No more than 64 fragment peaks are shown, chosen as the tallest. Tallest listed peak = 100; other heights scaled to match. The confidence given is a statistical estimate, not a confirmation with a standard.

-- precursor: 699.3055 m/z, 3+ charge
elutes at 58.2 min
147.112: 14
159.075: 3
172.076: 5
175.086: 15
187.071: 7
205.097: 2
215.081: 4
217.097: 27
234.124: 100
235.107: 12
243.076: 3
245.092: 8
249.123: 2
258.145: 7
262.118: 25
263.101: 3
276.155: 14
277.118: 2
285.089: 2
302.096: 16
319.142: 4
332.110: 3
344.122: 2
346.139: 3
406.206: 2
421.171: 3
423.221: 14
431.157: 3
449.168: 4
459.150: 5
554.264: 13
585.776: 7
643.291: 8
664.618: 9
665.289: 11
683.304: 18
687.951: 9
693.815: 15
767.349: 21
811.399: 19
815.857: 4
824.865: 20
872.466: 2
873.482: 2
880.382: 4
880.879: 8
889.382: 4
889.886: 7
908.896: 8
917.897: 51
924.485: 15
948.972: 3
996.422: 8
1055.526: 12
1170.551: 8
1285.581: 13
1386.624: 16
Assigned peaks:
* 147.112 = y1 +K
* 276.155 = y2 +E
* 423.221 = y3 +F
* 554.264 = y4 +M
* 683.304 = y5 +E
* 811.399 = y6 +K
* 406.206 = y6²⁺
* 924.485 = y7 +L
* 1055.526 = y8 +M
* 1170.551 = y9 +D
* 585.776 = y9²⁺
* 1285.581 = y10 +D
* 643.291 = y10²⁺
* 1386.624 = y11 +T
* 693.815 = y11²⁺
* 767.349 = y12²⁺ +F
* 824.865 = y13²⁺ +D
* 889.382 = y14²⁺ +E
* 917.897 = y15²⁺ +G
* 262.118 = b2 +NF
* 319.142 = b3 +G
* 258.145 = y2-H2O
* 665.289 = y5-H2O
* 815.857 = y13-H2O²⁺
* 880.382 = y14-H2O²⁺
* 880.879 = y14-NH3²⁺
* 908.896 = y15-H2O²⁺
* 245.092 = b2-NH3
* 431.157 = b4-NH3
* 234.124 = a2
* 159.075 = internal-GE-CO
* 187.071 = internal-GE
* 205.097 = internal-FG
* 235.107 = internal-DF-CO
* 249.123 = internal-FT
* 263.101 = internal-DF
* 277.118 = internal-FE
* 302.096 = internal-GED
* 332.110 = internal-TDD
* 449.168 = internal-FGED
* 889.886 = y14²⁺ iso1
Suggested sequence: NFGEDFTDDMLKEMFEK - high, 99%
Elemental formula: C92H134N20O32S2 | Theoretical neutral mass: 2094.8914 Da | Stretches of unproven order: N1-F2

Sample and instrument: Proteins were proteolysed with trypsin. Spectra from Q Exactive Plus.